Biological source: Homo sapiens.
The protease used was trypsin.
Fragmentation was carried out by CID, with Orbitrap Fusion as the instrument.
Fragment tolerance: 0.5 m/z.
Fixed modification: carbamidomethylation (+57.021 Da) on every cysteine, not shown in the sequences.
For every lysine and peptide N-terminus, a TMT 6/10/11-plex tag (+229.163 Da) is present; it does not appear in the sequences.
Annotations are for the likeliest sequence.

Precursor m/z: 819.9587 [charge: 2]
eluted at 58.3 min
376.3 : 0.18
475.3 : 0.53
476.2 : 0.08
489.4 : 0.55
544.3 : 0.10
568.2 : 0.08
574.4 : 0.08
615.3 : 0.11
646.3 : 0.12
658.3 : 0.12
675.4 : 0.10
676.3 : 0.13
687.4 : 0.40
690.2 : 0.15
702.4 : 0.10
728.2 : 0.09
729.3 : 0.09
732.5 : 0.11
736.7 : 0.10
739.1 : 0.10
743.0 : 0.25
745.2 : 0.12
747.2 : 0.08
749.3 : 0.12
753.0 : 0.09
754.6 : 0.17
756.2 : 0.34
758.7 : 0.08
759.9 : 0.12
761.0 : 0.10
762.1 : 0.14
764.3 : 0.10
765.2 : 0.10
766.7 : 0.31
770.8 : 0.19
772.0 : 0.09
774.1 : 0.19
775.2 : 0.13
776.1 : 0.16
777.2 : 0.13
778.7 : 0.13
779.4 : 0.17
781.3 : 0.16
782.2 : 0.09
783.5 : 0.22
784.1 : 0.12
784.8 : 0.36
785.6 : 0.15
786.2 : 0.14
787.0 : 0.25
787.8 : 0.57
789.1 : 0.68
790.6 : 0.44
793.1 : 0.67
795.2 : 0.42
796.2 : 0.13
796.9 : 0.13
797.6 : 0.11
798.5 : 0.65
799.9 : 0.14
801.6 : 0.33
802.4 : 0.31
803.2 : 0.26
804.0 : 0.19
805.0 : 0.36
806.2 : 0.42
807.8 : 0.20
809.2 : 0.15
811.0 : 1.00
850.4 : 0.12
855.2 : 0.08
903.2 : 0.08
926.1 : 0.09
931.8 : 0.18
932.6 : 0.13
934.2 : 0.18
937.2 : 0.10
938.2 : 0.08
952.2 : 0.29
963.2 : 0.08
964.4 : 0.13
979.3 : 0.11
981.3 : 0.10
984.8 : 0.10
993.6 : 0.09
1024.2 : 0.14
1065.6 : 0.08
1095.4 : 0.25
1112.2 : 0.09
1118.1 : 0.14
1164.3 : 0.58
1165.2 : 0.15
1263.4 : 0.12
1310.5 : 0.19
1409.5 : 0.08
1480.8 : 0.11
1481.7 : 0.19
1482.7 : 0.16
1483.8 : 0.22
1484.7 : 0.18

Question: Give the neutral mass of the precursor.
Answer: Using (m/z − 1.00728) × 2, the mass is 1637.903 Da.

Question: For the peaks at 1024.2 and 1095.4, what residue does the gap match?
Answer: The distance between the peaks is 71.2, which fits the residue mass of alanine (A), 71.0.

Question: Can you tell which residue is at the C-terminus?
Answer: K (lysine).

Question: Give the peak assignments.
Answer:
- 475.3: y2+ +VK
- 687.4: y4+ +PD
- 850.4: y5+ +Y
- 937.2: y6+ +S
- 1024.2: y7+ +S
- 1095.4: y8+ +A
- 1310.5: y10+ +SQ
- 615.3: b4+
- 789.1: b6+ +SS
- 952.2: b7+ +Y
- 1164.3: b9+ +PD
- 1263.4: b10+ +V
- 811.0: prec-H2O++
- 476.2: y2+ M+1
- 1165.2: b9+ M+1

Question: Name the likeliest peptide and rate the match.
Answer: VSQASSYPDVK - secure, 99%

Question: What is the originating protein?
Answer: Protein TANC2 (TANC2, Q9HCD6), residues 1938 to 1948.